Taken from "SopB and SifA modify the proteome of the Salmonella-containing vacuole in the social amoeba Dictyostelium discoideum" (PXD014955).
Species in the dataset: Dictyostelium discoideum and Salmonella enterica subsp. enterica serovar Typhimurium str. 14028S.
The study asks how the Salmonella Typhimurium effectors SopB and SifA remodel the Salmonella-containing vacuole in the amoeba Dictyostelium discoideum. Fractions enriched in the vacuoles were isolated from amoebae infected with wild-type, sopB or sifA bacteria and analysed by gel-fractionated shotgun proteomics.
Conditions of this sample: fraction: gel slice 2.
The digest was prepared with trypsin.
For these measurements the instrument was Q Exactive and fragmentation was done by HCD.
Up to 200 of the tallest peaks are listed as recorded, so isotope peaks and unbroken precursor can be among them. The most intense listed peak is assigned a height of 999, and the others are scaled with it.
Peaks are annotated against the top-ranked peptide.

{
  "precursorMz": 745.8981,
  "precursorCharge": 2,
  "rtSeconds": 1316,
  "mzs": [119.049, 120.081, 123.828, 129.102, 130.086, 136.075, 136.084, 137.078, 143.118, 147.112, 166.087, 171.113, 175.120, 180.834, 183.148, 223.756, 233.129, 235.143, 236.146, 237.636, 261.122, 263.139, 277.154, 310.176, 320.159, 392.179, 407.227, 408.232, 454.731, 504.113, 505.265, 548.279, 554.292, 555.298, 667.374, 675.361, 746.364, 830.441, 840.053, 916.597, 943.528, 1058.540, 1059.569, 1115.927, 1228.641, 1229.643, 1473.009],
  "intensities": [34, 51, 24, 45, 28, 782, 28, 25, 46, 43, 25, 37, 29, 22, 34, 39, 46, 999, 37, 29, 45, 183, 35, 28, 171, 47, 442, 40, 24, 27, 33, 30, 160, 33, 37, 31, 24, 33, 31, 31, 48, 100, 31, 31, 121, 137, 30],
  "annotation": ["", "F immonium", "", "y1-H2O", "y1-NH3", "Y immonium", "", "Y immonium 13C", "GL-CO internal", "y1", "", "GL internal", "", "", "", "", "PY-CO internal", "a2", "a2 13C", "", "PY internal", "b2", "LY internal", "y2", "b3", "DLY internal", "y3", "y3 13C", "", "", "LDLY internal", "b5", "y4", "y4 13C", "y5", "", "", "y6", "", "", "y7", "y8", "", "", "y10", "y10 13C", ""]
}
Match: YVGLDLYLFPYK (0.99)
Chemical formula: C76H107N13O18
Precursor error: -2.7 ppm
Cleavages seen: 10 of 11
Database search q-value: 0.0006
Precursor neutral mass: 1489.782 Da